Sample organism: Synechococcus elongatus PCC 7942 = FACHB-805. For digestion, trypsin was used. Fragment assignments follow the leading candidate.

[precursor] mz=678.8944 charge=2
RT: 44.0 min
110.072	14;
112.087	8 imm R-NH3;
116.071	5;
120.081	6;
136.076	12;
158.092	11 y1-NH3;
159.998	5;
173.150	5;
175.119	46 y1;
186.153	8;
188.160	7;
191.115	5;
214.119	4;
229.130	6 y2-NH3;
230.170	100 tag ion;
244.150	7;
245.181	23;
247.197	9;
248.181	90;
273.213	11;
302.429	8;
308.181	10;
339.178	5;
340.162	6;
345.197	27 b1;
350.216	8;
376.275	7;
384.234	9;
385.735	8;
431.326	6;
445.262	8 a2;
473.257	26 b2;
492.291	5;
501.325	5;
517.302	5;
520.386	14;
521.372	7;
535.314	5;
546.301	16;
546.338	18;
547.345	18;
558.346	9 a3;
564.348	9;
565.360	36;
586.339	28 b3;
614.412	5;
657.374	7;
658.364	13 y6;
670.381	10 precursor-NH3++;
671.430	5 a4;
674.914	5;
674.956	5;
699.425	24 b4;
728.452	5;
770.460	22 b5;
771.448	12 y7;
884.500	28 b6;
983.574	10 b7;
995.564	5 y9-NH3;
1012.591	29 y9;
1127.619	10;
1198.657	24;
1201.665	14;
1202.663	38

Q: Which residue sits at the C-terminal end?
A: R = arginine.

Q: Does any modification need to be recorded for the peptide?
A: Yes (a TMT 6/10/11-plex tag on the N-terminus).

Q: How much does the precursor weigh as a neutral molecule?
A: 1355.774 Da [(m/z − 1.00728) × 2].

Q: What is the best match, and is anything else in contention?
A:
1. [+229.1629]-DQLLANVQAR (prob. 99%)

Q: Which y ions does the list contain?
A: y1, y6, y7 and y9.

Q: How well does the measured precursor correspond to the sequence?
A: The error is +1.4 ppm relative to the theoretical m/z of 678.8935.

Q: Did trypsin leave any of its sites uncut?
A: No.

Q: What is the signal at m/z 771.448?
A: At m/z 771.448 the ion is y7, which denotes the last 7 residues (LANVQAR), charge 1+.